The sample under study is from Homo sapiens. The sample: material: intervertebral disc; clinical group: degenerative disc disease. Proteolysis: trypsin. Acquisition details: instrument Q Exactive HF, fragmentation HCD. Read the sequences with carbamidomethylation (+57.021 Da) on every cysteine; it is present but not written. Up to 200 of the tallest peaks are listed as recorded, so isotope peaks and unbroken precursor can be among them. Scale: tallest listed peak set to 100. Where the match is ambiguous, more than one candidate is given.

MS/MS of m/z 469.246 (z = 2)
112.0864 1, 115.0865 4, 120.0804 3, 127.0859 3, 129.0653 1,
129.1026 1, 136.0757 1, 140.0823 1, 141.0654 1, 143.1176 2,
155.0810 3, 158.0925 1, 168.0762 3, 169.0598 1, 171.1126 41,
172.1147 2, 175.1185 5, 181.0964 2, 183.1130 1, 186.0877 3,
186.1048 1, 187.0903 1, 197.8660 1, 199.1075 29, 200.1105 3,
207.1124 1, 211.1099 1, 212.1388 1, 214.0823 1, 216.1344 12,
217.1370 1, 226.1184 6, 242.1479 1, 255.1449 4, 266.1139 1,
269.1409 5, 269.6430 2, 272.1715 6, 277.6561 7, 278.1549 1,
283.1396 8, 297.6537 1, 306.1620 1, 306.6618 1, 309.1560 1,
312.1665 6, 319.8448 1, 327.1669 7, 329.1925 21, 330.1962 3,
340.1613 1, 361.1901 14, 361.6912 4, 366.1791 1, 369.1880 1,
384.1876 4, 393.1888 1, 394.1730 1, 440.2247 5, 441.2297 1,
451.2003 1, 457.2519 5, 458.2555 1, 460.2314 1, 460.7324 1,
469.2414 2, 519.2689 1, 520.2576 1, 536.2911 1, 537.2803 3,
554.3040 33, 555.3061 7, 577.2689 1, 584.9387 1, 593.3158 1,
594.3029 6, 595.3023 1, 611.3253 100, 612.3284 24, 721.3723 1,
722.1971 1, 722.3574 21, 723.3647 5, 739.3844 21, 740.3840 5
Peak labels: 611.3253 -> y6, 171.1126 -> a2, 554.3040 -> y5, 199.1075 -> b2, 612.3284 -> y6 isotope, 329.1925 -> y3, 739.3844 -> y7, 722.3574 -> y7-NH3, 283.1396 -> internal QGP, 555.3061 -> y5 isotope, 327.1669 -> b3, 277.6561 -> y5++, 272.1715 -> y2, 226.1184 -> internal PQ, 594.3029 -> y6-NH3, 312.1665 -> y3-NH3, 723.3647 -> y7-NH3 isotope, 740.3840 -> y7 isotope, 269.1409 -> y5-NH3++, 457.2519 -> y4, 440.2247 -> y4-NH3, 175.1185 -> y1, 255.1449 -> y2-NH3, 384.1876 -> b4, 186.0877 -> internal QG, 127.0859 -> internal GP-CO, 537.2803 -> y5-NH3, 200.1105 -> b2 isotope, 155.0810 -> internal GP, 330.1962 -> y3 isotope, 172.1147 -> a2 isotope, 181.0964 -> b2-H2O, 269.6430 -> y5-NH3++ isotope, 340.1613 -> internal GPQG, 158.0925 -> y1-NH3, 278.1549 -> y5++ isotope, 242.1479 -> internal IQ, 458.2555 -> y4 isotope, 441.2297 -> y4-NH3 isotope, 366.1791 -> b4-H2O, 309.1560 -> b3-H2O, 187.0903 -> internal QG isotope, 112.0864 -> immonium R-NH3, 595.3023 -> y6-NH3 isotope, 297.6537 -> y6-NH3++
Suggested sequence: [Formyl]-GIQGPQGPR - strong, 85%
Modified residues: formylation on the N-terminus
Molecular formula: C39H64N14O13
Theoretical neutral mass: 936.4777 Da
Explained intensity: 85%
Backbone bonds with an ion: 7 of 8
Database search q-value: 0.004
Organism: Homo sapiens
Neutral mass: 936.477 Da